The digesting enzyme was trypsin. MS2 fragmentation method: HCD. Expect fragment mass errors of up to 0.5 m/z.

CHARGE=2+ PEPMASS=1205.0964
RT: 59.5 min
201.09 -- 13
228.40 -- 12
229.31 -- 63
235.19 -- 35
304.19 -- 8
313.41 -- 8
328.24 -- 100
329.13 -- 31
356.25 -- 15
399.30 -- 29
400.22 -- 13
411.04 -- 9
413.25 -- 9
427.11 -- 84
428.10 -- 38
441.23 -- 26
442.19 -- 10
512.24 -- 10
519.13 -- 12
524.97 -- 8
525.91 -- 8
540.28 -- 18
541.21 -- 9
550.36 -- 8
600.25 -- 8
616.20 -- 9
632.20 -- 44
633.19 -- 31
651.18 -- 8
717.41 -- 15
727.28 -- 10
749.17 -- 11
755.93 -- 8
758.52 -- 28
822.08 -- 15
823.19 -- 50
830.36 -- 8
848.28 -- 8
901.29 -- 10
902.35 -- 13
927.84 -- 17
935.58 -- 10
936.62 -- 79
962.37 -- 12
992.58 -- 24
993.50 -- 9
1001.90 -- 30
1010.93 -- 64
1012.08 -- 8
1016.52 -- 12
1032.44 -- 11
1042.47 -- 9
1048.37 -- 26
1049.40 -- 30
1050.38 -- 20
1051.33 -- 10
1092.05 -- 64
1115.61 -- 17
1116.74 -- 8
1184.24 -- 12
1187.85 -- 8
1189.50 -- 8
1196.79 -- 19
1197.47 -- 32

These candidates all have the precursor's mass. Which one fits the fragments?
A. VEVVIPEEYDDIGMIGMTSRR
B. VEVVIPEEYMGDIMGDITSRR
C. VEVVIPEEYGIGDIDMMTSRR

Select B (VEVVIPEEYMGDIMGDITSRR). Match counts for b and y ions: 7 for A, 10 for B and 8 for C.

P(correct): 99%
Peak annotations: {"a2": 201.09, "b2": 229.31, "b3": 328.24, "a4": 399.30, "b4": 427.11, "a5": 512.24, "y4": 519.13, "b5": 540.28, "y5": 632.20, "y8 or y16 2+": 935.58, "y9": 1048.37, "b10": 1189.50}